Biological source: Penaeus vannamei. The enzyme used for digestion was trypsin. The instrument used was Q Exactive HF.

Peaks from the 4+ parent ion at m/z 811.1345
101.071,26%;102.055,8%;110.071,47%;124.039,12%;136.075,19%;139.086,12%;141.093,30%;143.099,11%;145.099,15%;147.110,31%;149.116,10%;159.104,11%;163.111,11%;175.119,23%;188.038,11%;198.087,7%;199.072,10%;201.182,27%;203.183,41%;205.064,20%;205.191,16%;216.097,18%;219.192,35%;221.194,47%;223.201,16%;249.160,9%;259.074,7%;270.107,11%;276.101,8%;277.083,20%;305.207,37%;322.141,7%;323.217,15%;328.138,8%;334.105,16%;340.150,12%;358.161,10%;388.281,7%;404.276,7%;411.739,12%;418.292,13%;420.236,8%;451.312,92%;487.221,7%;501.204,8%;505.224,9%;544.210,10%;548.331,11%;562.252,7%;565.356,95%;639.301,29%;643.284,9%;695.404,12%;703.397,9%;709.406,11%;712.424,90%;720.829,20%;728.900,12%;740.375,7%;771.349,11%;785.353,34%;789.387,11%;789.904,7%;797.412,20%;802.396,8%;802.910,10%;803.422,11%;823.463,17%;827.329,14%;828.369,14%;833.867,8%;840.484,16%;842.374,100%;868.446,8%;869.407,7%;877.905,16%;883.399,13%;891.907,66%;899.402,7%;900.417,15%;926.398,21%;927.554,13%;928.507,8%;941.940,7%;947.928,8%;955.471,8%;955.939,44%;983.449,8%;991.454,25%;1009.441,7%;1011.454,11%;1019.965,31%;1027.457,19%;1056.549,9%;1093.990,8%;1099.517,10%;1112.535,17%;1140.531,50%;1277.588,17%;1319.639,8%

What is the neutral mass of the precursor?
3240.509 Da, which is the difference m/z − 1.00728 multiplied by 4.

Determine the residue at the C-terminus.
Lysine (K)

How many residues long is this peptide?
24 amino acid residues.

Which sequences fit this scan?
NDRDYYVTIHYENVQAGM(ox)ESQFNK(itraq8) (confidence 99%)

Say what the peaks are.
y1 at 451.31, y2 at 565.36, y3 at 712.42, y4 at 840.48, y6 at 1056.55, b4 at 501.20, b6 at 827.33, b7 at 926.40, b8 at 1027.46, b9 at 1140.53, b10 at 1277.59, b10^2 at 639.30, b11^2 at 720.83, b12^2 at 785.35, b13^2 at 842.37, b14^2 at 891.91, b15^2 at 955.94, b16^2 at 991.45, b17^2 at 1019.97, y2-NH3 at 548.33, y3-NH3 at 695.40, y4-NH3 at 823.46, y16-NH3^2 at 1099.52, b8-H2O at 1009.44, b8-H2O^2 at 505.22, b9-NH3^2 at 562.25, b13-NH3^2 at 833.87, b14-NH3^2 at 883.40, b17-NH3^2 at 1011.45, a9 at 1112.54, internal SQ-H2O at 198.09, internal GM(ox) at 205.06, internal SQ at 216.10, internal M(ox)E-H2O at 259.07, internal AGM(ox) at 276.10, internal M(ox)E at 277.08, internal GM(ox)E at 334.11, internal HYEN at 544.21, imm(Q) at 101.07, imm(E) at 102.06, imm(H) at 110.07, imm(Y) at 136.08